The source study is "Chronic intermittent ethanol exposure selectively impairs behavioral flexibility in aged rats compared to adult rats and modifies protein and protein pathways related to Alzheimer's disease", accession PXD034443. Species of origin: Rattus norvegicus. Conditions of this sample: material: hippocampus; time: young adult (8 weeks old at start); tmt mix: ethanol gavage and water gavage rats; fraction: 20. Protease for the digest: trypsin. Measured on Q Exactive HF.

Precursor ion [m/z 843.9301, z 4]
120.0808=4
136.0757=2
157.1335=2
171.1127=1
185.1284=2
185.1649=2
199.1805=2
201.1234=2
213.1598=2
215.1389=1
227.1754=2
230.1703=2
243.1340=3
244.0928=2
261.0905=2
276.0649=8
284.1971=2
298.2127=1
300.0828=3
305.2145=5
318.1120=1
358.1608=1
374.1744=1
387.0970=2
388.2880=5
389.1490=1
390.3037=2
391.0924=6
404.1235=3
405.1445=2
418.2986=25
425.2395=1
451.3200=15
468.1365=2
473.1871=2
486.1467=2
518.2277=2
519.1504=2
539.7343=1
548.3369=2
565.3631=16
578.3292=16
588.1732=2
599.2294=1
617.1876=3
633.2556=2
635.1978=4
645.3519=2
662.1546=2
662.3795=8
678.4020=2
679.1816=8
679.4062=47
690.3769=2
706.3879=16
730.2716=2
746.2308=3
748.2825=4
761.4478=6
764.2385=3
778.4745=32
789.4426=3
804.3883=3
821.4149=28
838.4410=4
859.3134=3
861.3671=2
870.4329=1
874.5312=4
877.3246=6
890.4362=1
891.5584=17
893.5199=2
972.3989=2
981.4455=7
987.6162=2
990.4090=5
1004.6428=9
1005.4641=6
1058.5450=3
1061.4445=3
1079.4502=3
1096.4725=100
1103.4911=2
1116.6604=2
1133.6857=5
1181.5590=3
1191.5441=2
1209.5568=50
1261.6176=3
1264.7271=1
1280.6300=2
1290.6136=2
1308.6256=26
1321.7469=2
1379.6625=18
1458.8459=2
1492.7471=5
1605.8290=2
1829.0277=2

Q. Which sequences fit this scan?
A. [TMTpro]-IC[Carbamidomethyl]QDC[Carbamidomethyl]DLVALLEDDSGMELLVNNK[TMTpro] (99%)

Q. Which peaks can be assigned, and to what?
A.
- 1096.4725: b6
- 1209.5568: b7
- 679.4062: y3
- 778.4745: y4
- 821.4149: b4
- 1308.6256: b8
- 418.2986: b1
- 1379.6625: b9
- 891.5584: y5
- 565.3631: y2
- 578.3292: b2
- 706.3879: b3
- 451.3200: y1
- 1004.6428: y6
- 662.3795: y3-NH3
- 276.0649: internal-DC[Carbamidomethyl]
- 981.4455: b5
- 391.0924: internal-DC[Carbamidomethyl]D
- 761.4478: y4-NH3
- 1133.6857: y7
- 1492.7471: b10
- 305.2145: cleaved tag
- 874.5312: y5-NH3
- 804.3883: b4-NH3
- 1181.5590: a7
- 243.1340: internal-LE
- 1079.4502: b6-NH3
- 404.1235: internal-C[Carbamidomethyl]QD
- 519.1504: internal-QDC[Carbamidomethyl]D
- 244.0928: internal-QD
- 1116.6604: y7-NH3
- 185.1284: internal-AL
- 199.1805: internal-LL-CO
- 261.0905: internal-ME
- 1321.7469: y9
- 227.1754: internal-LL
- 185.1649: internal-LV-CO
- 987.6162: y6-NH3
- 1191.5441: b7-H2O
- 284.1971: internal-LVA
- 157.1335: internal-AL-CO
- 473.1871: internal-LEDD
- 1290.6136: b8-H2O
- 390.3037: a1
- 1280.6300: a8
- 548.3369: y2-NH3
- 213.1598: internal-LV
- 405.1445: internal-SGME
- 1605.8290: b11
- 171.1127: internal-VA
- 389.1490: internal-C[Carbamidomethyl]DL
- 374.1744: internal-MEL
- 215.1389: internal-LE-CO
- 358.1608: internal-LED
- 298.2127: internal-ALL
- 318.1120: internal-GME
- 1264.7271: y8

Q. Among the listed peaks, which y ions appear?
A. y1, y2, y3, y4, y5, y6, y7, y8 and y9.

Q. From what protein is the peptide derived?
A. E3 ubiquitin-protein ligase UBR4 (Ubr4, Q2TL32), residues 4401 to 4424.

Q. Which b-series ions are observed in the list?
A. b1, b2, b3, b4, b5, b6, b7, b8, b9, b10 and b11.

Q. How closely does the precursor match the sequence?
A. Using the theoretical m/z of 843.9300, one obtains an error of +0.1 ppm.